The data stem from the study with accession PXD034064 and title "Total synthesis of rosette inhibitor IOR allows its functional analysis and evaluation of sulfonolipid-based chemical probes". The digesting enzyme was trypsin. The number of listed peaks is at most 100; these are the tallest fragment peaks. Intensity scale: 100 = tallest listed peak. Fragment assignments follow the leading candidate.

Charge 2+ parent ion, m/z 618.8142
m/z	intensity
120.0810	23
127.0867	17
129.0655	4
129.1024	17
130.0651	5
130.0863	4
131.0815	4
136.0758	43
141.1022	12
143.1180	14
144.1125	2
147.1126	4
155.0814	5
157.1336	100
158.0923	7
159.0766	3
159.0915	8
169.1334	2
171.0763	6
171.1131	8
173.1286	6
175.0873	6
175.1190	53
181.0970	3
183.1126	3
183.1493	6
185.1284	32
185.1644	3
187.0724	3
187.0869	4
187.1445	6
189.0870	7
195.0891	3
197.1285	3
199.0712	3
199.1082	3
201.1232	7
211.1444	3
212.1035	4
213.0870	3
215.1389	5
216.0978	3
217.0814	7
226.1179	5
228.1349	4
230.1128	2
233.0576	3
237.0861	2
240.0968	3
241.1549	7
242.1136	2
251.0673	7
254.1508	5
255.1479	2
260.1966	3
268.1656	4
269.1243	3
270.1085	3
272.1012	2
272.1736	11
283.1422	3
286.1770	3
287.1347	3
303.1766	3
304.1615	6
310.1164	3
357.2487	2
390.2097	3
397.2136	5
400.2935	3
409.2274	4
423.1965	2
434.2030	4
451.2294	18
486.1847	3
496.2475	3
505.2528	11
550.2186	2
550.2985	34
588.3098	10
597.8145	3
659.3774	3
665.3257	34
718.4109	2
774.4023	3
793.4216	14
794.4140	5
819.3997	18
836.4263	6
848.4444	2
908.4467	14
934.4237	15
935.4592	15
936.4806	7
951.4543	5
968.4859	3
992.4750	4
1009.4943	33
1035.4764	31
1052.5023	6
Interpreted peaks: 120.08 Imm-F; 157.13 a2; 158.09 y1-NH3; 175.12 y1; 185.13 b2; 187.14 int IT-CO; 189.09 int TD-CO; 197.13 int IT-H2O; 199.07 int TD-H2O; 215.14 int IT; 217.08 int TD; 268.17 b3-H2O; 286.18 b3; 287.13 y2-NH3; 304.16 y2; 434.20 y3-NH3; 451.23 y3; 550.30 y4; 665.33 y5; 819.40 y6-NH3; 836.43 y6; 934.42 y7-NH3; 951.45 y7; 1035.48 y8-NH3; 1052.50 y8
Leading candidate: AITDK[+43.0058]DVFER
Reliability: 70%
Not ruled out: [+43.0058]-AITDKDVFER 15%
The site of the modification is ambiguous.
Precursor neutral mass: 1235.614 Da